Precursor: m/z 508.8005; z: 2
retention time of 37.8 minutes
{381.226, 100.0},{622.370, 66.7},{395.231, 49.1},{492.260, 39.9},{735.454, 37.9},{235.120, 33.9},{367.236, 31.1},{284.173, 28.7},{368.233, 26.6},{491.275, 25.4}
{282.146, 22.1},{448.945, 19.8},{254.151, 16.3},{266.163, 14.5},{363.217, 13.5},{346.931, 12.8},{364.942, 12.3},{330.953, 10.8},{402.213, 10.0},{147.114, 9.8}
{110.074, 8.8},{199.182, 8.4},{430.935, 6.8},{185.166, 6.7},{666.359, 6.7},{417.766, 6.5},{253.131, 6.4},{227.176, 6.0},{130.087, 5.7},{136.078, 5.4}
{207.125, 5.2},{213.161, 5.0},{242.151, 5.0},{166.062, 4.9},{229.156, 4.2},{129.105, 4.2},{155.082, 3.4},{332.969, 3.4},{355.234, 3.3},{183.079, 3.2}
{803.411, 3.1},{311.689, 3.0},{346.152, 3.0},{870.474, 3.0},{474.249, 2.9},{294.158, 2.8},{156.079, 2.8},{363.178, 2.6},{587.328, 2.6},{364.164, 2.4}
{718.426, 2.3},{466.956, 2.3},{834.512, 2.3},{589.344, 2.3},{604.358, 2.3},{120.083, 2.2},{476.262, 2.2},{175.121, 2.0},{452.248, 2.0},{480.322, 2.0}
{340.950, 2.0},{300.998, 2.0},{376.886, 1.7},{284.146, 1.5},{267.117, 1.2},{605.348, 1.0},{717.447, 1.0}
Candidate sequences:
  [-17.0265]-QAVLLQPHK (0.99)
Modified residues: cyclisation to pyroglutamate on the N-terminus | Calculated mass: 1015.5815 Da | Error: +4.9 ppm | Explained intensity: 79% | Species: Homo sapiens
Ion assignments: 147.114 (y1), 284.173 (y2), 381.226 (y3), 622.370 (y5), 311.689 (y5^2), 735.454 (y6), 368.233 (y6^2), 417.766 (y7^2), 183.079 (b2), 282.146 (b3), 395.231 (b4), 130.087 (y1-17), 266.163 (y2-18), 363.217 (y3-18), 491.275 (y4-18), 492.260 (y4-17), 605.348 (y5-17), 718.426 (y6-17), 155.082 (a2), 254.151 (a3), 367.236 (a4), 185.166 (int(VL-28)), 199.182 (int(LL-28)), 207.125 (int(PH-28)), 213.161 (int(VL)), 227.176 (int(LL)), 235.120 (int(PH)), 242.151 (int(LQ)), 355.234 (int(LLQ)), 363.178 (int(QPH)), 476.262 (int(LQPH)), 110.074 (imm(H))

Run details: Sample origin: Homo sapiens. MS2 fragmentation method: HCD.